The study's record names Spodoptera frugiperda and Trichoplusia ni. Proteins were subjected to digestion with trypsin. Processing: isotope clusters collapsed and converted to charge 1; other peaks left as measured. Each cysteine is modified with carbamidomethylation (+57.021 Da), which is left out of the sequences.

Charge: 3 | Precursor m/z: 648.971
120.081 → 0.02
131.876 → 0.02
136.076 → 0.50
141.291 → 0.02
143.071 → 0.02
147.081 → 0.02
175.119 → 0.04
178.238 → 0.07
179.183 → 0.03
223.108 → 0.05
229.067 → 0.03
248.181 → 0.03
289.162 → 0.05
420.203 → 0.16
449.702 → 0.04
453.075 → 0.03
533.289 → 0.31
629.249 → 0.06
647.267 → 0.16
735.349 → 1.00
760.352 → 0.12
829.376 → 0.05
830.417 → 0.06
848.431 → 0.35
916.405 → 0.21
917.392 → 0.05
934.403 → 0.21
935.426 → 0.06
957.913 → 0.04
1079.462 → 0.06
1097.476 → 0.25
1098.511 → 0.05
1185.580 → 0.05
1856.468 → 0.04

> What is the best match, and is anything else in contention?
KSDNDSISSYLSDLMNR
Assignment confidence: secure, 99%

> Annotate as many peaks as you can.
imm(Y) 136.08; y1 175.12; b4 2+ 223.11; y2 289.16; y3 420.20; y4 533.29; b6-H2O 629.25; b6 647.27; y6 735.35; b7 760.35; b8-H2O 829.38; y7-H2O 830.42; y7 848.43; b9-H2O 916.41; b9-NH3 917.39; b9 934.40; b10-H2O 1079.46; b10 1097.48; y9 1098.51

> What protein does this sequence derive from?
Uncharacterized protein LOC113495269 isoform X1 (LOC113495269, A0A7E5VN75, Trichoplusia ni), residues 90 to 106.

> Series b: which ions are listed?
b4, b6, b7, b9 and b10.

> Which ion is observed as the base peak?
The peak at m/z 735.349 is assigned to y6, which represents the last 6 residues (SDLMNR), charge 1+.

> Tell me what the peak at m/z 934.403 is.
Ion: b9. m/z: 934.403. Corresponds to the first 9 residues (KSDNDSISS), charge 1+.